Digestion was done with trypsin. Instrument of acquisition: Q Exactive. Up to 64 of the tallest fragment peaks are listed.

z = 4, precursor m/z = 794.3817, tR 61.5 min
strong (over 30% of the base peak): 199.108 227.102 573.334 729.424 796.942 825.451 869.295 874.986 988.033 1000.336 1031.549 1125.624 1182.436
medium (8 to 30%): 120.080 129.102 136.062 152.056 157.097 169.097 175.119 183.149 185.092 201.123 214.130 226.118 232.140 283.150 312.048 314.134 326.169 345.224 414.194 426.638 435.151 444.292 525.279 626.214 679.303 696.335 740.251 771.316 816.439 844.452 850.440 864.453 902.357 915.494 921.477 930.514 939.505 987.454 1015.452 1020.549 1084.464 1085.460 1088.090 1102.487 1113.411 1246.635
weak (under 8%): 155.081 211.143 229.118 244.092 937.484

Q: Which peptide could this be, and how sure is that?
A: RGS[+79.9663]MNNEMLSPEVGPVRDPLADGVEVLGR [99%]

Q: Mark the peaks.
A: 129.102 = int VG-CO | 155.081 = int GP | 157.097 = int VG | 175.119 = y1+ | 183.149 = int PL-CO | 185.092 = int SP | 199.108 = int PE-CO | 201.123 = int LS | 211.143 = int PL | 214.130 = b2+ | 227.102 = int PE | 229.118 = int EV | 232.140 = y2+ | 244.092 = int NE | 283.150 = b3-H3PO4+ | 314.134 = int SPE | 326.169 = int PEV | 345.224 = y3+ | 414.194 = b4-H3PO4+ | 426.638 = b7-NH3++ | 435.151 = b7++ | 444.292 = y4+ | 573.334 = y5+ | 626.214 = b5+ | 729.424 = y7+ | 740.251 = b6+ | 771.316 = b7-H3PO4+ | 796.942 = y15++ | 816.439 = y16-H2O++ | 825.451 = y16++ | 844.452 = y8+ | 850.440 = y24+++ | 869.295 = b7+ | 874.986 = y17++ | 902.357 = b8-H3PO4+ | 915.494 = y9+ | 939.505 = y18++ | 988.033 = y19++ | 1000.336 = b8+ | 1015.452 = b9-H3PO4+ | 1031.549 = y20++ | 1088.090 = y21++ | 1113.411 = b9+ | 1125.624 = y11+ | 1182.436 = b10-H2O+

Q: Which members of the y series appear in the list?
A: y1, y2, y3, y4, y5, y7, y8, y9, y11, y15, y16, y17, y18, y19, y20, y21 and y24.

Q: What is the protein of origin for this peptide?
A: Membrane-associated phosphatidylinositol transfer protein 1 (Pitpnm1, O35954), residues 591 to 619.

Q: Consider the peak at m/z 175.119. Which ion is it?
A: m/z 175.119 is y1+: the last residue (R), charge 1+.

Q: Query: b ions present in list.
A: b2, b5, b6, b7, b8 and b9.